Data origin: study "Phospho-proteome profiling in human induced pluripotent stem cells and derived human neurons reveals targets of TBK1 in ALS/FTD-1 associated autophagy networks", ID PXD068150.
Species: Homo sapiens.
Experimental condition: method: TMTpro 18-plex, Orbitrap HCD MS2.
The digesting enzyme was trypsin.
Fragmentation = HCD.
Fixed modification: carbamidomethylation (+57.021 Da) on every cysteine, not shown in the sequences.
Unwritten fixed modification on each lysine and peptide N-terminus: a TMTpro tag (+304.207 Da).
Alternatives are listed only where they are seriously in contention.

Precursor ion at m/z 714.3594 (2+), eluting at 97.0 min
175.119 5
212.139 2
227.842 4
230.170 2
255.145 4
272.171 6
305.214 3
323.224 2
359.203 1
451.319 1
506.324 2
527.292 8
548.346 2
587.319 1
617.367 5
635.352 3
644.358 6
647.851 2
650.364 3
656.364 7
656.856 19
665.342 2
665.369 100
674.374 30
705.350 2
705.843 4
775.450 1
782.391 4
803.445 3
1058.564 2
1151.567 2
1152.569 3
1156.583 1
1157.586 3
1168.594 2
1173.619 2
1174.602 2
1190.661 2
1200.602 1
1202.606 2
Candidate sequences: {"SRS(ph)WPASPR": "98%"}
Error: -0.0 ppm | Backbone bonds with an ion: 5 of 8 | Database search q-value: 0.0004 | From protein: Prostate tumor-overexpressed gene 1 protein (PTOV1, Q86YD1) | Residues: 34-42 | Stretches of unproven order: S1-R2, S3-W4, P5-A6
Ion assignments: p-H3PO4(2+) = 665.369; y5 = 527.292; y2 = 272.171; b3-H3PO4 = 617.367; y1 = 175.119; y2-NH3 = 255.145; y7-H3PO4 = 782.391; p-NH3(2+) = 705.843; tag ion = 305.214; b4-H3PO4 = 803.445; b2 = 548.346; b7-H3PO4 = 1058.564; p-H2O(2+) = 705.350; y3 = 359.203